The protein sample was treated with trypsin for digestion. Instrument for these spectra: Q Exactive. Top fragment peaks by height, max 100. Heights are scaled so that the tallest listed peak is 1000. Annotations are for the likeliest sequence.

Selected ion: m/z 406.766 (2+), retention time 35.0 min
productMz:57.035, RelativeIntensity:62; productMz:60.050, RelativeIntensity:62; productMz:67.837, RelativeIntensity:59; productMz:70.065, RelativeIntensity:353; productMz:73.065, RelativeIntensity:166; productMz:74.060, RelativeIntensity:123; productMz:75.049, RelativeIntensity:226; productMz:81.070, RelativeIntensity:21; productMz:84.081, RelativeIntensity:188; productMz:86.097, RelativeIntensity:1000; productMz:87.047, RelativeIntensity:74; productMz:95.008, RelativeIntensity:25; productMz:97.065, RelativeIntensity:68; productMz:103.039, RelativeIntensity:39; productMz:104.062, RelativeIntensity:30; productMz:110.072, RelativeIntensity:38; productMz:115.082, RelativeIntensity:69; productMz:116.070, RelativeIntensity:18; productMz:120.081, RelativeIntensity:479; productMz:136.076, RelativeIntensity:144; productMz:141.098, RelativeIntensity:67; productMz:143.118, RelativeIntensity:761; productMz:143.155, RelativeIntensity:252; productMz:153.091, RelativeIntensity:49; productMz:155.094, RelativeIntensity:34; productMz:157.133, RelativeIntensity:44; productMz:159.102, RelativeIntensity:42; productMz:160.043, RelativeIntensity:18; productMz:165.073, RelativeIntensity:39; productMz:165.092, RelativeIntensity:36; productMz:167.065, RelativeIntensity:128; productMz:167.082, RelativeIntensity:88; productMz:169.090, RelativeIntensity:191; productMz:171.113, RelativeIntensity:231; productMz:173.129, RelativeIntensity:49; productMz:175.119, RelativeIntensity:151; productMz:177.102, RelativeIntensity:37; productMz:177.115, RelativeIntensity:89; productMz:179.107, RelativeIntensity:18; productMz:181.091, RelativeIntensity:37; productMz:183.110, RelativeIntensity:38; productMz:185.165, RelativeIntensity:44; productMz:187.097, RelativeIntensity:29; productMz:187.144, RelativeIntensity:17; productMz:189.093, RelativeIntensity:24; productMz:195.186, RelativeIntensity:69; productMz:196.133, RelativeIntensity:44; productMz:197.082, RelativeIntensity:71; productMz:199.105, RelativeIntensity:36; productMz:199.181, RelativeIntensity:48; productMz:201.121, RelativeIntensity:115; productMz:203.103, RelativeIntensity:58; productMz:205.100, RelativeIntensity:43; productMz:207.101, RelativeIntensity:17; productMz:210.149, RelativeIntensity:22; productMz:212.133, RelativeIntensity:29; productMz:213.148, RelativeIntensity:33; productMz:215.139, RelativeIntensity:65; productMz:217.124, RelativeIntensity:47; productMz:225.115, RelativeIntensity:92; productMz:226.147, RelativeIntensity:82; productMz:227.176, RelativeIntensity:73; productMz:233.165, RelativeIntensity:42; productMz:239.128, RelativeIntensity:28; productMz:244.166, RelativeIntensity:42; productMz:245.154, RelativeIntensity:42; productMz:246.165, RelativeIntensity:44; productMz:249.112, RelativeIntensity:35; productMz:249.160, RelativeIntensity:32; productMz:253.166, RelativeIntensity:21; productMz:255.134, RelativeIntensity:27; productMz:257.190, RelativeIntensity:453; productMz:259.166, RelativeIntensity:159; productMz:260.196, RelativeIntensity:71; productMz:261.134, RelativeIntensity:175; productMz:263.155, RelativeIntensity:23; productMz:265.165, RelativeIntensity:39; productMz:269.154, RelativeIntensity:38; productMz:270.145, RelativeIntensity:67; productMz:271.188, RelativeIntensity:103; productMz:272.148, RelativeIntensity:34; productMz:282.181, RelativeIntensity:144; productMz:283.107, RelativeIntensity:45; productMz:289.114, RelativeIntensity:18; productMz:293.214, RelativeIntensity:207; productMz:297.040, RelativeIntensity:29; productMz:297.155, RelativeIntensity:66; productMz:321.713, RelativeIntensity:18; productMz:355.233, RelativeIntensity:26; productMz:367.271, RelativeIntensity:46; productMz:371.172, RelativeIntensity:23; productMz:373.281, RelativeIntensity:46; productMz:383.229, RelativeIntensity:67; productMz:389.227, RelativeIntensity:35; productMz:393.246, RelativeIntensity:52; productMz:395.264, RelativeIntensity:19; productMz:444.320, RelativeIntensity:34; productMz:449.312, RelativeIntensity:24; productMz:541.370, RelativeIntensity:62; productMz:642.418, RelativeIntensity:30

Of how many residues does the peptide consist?
8 residues.

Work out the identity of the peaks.
260.196: y2 +IK; 373.281: y3 +L; 444.320: y4 +A; 541.370: y5 +P; 271.188: y5++; 642.418: y6 +T; 321.713: y6++; 171.113: b2 +GI; 143.118: a2; 244.166: a3; 270.145: internal-TPA; 282.181: internal-PAL; 383.229: internal-ITPA; 395.264: internal-PALI; 70.065: imm P; 74.060: imm T; 84.081: imm K-NH3; 86.097: imm L/I

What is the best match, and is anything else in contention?
GITPALIK 0.95

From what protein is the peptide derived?
Uncharacterized protein (LOC112287866, A9TQZ0, Physcomitrium patens), residues 303 to 310.